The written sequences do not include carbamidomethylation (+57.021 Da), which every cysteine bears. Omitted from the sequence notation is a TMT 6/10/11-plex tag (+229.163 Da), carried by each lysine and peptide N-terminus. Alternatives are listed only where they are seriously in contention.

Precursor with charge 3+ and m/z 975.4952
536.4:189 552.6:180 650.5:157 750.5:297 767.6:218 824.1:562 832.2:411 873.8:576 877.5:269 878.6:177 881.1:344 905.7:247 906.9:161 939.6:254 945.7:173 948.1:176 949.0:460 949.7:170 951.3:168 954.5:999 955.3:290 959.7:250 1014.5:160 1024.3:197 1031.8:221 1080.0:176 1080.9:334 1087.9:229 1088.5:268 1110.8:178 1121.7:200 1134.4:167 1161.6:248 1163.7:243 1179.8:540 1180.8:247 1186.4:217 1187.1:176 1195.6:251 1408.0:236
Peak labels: 536.4 (y2 +CK), 750.5 (y4 +TL), 1163.7 (y8), 650.5 (b3 +AYW), 877.5 (b5 +QV), 1014.5 (b6 +H), 767.6 (b10++), 832.2 (b11++ +E), 1031.8 (b15++), 1087.9 (b16++ +L), 878.6 (b5 13C)
Candidate: AYWQVHM(diox)DQLEVGNELTLCK
Estimated confidence: doubtful, 35%
Also possible: something else - leaning, 65%
Observed mass: 2923.464 Da

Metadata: The sample under study is from Mus musculus. Sample details: strain: RAW 264.7; material: macrophage cells; extract: streptavidin enrichment of probe-crosslinked proteins. The peptides come from proteins digested with trypsin. These are CID spectra. Expect fragment mass errors of up to 0.5 m/z.